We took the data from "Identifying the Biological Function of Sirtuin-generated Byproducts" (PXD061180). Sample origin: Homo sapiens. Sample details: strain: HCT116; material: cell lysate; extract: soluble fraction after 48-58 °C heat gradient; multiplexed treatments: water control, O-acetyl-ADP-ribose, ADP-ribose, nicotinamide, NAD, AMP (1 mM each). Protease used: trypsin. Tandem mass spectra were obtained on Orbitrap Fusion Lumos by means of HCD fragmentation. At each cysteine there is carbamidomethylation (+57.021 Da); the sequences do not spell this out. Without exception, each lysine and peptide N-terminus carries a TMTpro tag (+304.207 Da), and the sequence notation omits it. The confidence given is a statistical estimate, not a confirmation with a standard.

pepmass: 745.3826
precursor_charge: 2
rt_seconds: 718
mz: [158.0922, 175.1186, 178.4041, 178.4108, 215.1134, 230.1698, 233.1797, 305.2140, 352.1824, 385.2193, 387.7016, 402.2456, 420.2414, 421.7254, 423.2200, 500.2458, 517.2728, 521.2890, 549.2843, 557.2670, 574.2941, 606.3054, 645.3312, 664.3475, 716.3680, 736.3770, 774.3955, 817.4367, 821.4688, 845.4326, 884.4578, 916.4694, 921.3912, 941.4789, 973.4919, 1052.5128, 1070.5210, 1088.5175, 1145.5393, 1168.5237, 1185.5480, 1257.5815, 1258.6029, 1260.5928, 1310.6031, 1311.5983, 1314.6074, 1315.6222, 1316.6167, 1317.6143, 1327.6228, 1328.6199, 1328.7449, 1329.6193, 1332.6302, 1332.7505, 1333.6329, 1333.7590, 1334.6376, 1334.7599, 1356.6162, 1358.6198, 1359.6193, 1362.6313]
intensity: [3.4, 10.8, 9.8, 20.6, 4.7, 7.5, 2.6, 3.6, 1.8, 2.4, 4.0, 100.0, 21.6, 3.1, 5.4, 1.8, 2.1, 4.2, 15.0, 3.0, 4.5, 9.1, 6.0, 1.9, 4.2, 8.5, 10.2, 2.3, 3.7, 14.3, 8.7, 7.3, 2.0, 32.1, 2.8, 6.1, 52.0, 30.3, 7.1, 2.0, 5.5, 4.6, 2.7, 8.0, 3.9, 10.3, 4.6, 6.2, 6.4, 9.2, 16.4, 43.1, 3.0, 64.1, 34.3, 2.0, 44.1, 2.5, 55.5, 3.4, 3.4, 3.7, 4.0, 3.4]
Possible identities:
- DEGPAAAGDGLGR 99%
Modifications: only the fixed ones; Intensity explained: 48%; Backbone bonds with an ion: 10 of 12; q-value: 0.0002; Protein match: Solute carrier family 12 member 2 (SLC12A2, P55011); Protein positions: 58-70; Taxon: Homo sapiens; Measured neutral mass: 1488.751 Da; Order not shown by the fragments: P4-A5, L11-G12
Marked peaks: 175.1186: y1, 402.2456: y4, 517.2728: y5, 574.2941: y6, 645.3312: y7, 716.3680: y8, 884.4578: y10, 941.4789: y11, 1070.5210: y12, 420.2414: b1, 549.2843: b2, 606.3054: b3, 774.3955: b5, 845.4326: b6, 916.4694: b7, 973.4919: b8, 1088.5175: b9, 1145.5393: b10, 158.0922: y1-NH3, 215.1134: y2-NH3, 385.2193: y4-NH3, 500.2458: y5-NH3, 557.2670: y6-NH3, 1052.5128: y12-H2O, 521.2890: a2, 817.4367: a6, 736.3770: p-H2O^2, 305.2140: whole tag